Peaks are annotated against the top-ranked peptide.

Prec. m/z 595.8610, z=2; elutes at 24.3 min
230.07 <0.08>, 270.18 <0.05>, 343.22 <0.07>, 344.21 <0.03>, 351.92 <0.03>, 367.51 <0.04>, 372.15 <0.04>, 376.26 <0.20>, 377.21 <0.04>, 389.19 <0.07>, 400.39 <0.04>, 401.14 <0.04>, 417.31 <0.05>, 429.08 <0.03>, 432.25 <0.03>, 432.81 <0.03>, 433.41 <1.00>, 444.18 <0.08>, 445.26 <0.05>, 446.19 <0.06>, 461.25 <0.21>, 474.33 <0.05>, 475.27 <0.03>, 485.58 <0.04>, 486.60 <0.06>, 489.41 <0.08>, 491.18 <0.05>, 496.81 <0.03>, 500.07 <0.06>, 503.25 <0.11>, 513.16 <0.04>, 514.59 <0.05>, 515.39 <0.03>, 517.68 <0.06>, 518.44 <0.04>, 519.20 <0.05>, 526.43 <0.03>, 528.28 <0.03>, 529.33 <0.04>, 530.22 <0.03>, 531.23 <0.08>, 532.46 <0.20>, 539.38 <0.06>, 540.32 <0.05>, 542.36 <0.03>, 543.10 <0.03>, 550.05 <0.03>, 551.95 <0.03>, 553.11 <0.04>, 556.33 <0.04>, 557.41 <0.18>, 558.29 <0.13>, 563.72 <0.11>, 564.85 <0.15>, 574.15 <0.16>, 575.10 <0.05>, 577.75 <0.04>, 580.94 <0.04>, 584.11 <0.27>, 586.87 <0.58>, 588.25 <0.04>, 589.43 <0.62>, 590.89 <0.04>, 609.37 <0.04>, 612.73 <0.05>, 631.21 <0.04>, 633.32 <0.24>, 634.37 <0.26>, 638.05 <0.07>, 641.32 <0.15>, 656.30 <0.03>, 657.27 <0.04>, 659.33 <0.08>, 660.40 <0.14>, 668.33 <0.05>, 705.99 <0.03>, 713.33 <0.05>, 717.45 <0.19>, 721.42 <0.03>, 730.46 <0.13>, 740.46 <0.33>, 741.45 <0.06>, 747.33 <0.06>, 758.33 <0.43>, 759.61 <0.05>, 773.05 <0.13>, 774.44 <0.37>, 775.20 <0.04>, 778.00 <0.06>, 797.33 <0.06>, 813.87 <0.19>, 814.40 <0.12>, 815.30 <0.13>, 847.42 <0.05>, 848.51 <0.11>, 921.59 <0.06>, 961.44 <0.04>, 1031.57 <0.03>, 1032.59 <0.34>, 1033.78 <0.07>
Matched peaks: {"y1": 376.26, "y2": 433.41, "y3": 532.46, "y4": 589.43, "y5": 660.40, "y6": 717.45, "y7": 774.44, "y8": 921.59, "y8^2": 461.25, "b3": 270.18, "b4": 417.31, "b5": 474.33, "b6": 531.23, "b8": 659.33, "b9": 758.33, "b10": 815.30, "b8-H2O": 641.32, "b9-H2O": 740.46, "b10-H2O": 797.33, "a4": 389.19, "a6": 503.25, "a9": 730.46, "prec-H2O^2": 586.87, "y1+i": 377.21, "b9-H2O+i": 741.45}
Potential peptides:
1. VGLFGGAGVGK(+229.16) (very strong)
Modifications: a TMT 6/10/11-plex tag on K11 | Calculated mass: 1189.7022 Da | Matched intensity: 51% | Species: Escherichia coli | Measured neutral mass: 1189.707 Da | Residues the ladder does not order: V1-L3

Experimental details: The sample was obtained from Escherichia coli. The sample: strain: DH5-alpha; material: cell lysate digest; medium: LB broth. Proteins were subjected to digestion with trypsin. Instrument: Orbitrap Fusion (fragmentation by CID). Expect fragment mass errors of up to 0.5 m/z.